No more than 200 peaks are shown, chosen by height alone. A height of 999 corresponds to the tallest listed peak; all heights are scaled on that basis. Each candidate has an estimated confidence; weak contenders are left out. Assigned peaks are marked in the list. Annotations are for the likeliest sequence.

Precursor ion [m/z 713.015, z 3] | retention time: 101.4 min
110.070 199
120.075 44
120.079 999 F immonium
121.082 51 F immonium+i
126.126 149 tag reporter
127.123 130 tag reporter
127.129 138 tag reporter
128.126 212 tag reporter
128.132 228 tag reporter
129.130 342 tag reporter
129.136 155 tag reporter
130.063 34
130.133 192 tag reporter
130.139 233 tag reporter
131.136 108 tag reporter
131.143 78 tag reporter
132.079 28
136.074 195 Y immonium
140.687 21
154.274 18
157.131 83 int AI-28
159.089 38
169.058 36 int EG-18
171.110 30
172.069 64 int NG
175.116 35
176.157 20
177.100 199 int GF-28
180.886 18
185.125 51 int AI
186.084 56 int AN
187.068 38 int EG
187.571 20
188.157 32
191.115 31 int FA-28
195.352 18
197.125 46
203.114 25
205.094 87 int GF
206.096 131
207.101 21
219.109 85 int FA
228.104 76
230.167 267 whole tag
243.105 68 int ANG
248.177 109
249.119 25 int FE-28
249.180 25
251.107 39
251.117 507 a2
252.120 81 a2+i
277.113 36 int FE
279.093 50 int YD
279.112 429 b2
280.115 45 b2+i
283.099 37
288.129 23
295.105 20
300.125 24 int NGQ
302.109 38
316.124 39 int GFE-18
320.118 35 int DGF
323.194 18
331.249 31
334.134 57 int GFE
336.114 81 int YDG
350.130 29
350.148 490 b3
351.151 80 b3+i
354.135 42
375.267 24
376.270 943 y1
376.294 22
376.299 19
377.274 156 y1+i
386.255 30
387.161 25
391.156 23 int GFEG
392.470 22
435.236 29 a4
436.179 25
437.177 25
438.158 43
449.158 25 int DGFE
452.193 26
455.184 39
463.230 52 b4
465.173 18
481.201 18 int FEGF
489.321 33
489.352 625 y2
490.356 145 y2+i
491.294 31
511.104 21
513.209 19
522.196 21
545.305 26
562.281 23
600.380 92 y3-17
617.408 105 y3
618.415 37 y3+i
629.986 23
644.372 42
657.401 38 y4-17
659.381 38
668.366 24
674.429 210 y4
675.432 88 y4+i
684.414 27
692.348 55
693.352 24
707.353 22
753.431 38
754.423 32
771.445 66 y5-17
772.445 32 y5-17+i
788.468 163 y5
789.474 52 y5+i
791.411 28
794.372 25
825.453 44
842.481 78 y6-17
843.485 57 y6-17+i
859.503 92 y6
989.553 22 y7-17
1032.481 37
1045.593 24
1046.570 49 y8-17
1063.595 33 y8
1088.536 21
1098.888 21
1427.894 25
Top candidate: MFAIYDGFEGFANGQIK(tmt)
Probability correct: 0.99
Modified residues: a TMT 6/10/11-plex tag on K17
Elemental formula: C97[13C]4H146N21[15N]O27S
Explained intensity: 80%
Bonds covered: 10 of 16
Protein match: ATP-dependent 6-phosphofructokinase, platelet type (Pfkp, Q9WUA3)

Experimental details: The sample derives from Mus musculus. Sample conditions: run type: fraction series; material: striatum; mixed conditions: vehicle + L-dopa and sitagliptin + L-dopa; fraction: fraction 07. Enzyme used for proteolysis: trypsin. Fragment spectra were generated by HCD and measured on Orbitrap Exploris 240.